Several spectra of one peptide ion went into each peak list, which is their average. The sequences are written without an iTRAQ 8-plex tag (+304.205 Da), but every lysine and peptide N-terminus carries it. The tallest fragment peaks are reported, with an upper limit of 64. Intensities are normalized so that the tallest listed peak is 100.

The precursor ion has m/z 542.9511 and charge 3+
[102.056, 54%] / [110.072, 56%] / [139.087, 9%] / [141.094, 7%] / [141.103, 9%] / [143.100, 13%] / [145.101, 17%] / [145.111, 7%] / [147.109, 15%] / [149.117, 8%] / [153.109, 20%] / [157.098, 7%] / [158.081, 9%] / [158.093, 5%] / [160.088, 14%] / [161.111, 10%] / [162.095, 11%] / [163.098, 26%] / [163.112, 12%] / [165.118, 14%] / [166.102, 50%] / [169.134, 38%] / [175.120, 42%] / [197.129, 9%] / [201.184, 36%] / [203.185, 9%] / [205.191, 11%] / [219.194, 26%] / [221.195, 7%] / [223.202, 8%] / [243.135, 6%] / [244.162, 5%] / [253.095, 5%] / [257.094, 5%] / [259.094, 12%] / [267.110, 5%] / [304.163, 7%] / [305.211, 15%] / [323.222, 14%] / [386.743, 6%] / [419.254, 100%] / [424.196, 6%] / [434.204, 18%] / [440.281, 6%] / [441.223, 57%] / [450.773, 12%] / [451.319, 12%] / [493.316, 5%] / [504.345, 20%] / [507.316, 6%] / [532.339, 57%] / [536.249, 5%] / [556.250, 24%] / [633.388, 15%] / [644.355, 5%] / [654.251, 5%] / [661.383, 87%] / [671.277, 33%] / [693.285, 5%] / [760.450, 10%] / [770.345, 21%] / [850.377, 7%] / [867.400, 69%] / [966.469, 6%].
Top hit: NLEVPVDDHER (near certain, 99%)
Modifications: only the fixed ones
Theoretical neutral mass: 1625.8316 Da
Share of listed intensity explained: 64%
Bond coverage: 10 of 10
Organism: Escherichia coli
Labelled peaks:
- imm E, 102.056
- imm H, 110.072
- y1-NH3, 158.093
- internal-VP-CO, 169.134
- y1, 175.120
- internal-VP, 197.129
- internal-LE, 243.135
- internal-DH, 253.095
- internal-HE, 267.110
- y2, 304.163
- tag ion, 305.211
- b1, 419.254
- y3-NH3, 424.196
- y7^2+, 434.204
- y3, 441.223
- a2, 504.345
- b2, 532.339
- y4, 556.250
- a3, 633.388
- b3-NH3, 644.355
- y5-NH3, 654.251
- b3, 661.383
- y5, 671.277
- internal-PVDDHE, 693.285
- b4, 760.450
- y6, 770.345
- y7-NH3, 850.377
- y7, 867.400
- y8, 966.469

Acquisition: The sample comes from Escherichia coli. Fragmentation technique: HCD.